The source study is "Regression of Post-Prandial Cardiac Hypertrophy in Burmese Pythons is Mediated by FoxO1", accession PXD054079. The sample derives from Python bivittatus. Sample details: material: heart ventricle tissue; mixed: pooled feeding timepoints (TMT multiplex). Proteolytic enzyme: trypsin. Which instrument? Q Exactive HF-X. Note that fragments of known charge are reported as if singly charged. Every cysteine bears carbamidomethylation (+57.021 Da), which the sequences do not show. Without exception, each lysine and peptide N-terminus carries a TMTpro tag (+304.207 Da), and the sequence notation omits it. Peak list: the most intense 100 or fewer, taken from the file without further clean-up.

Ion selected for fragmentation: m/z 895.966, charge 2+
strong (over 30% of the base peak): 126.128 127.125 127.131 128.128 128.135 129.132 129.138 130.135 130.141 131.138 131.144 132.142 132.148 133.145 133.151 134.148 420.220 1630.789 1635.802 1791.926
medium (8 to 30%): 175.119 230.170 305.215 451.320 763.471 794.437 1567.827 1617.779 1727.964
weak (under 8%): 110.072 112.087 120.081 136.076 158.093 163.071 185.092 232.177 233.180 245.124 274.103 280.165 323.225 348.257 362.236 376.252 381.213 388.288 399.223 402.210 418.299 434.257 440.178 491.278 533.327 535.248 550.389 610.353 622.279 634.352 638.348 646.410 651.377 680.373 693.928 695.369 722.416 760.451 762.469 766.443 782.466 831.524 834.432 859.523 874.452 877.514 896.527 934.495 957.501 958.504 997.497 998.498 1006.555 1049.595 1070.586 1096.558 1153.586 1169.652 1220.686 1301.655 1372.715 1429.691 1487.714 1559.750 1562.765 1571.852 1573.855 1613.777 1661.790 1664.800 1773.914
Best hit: GEFGVYLVSDGTSR 0.99
Modified residues: only the fixed ones; Formula: C73[13C]7H124N18[15N]2O26; Monoisotopic mass: 1789.9171 Da; Bonds covered: 11 of 13; Protein match: NADH dehydrogenase [ubiquinone] iron-sulfur protein 2, mitochondrial (NDUFS2, A0A9F2KV97); Protein positions: 400-413; Protein's organism: Python bivittatus; Measured neutral mass: 1789.917 Da
Ions assigned: 420.220 y4; 131.138 reporter; 134.148 reporter; 130.135 reporter; 127.131 reporter; 128.135 reporter; 129.138 reporter; 133.145 reporter; 126.128 reporter; 132.142 reporter; 127.125 reporter; 129.132 reporter; 132.148 reporter; 130.141 reporter; 133.151 reporter; 128.128 reporter; 131.144 reporter; 794.437 b5; 305.215 tag ion; 175.119 y1; 491.278 b2; 274.103 DGT internal; 1070.586 b7; 1153.586 y11; 695.369 b4; 136.076 imm. Y; 1169.652 b8; 957.501 b6; 834.432 y8; 638.348 b3; 622.279 y6; 362.236 b1; 766.443 a5; 402.210 y4-H2O; 1429.691 y13; 120.081 imm. F; 997.497 y9; 245.124 y2-NH3; 535.248 y5; 1096.558 y10; 158.093 y1-NH3; 610.353 a3; 112.087 imm. R-NH3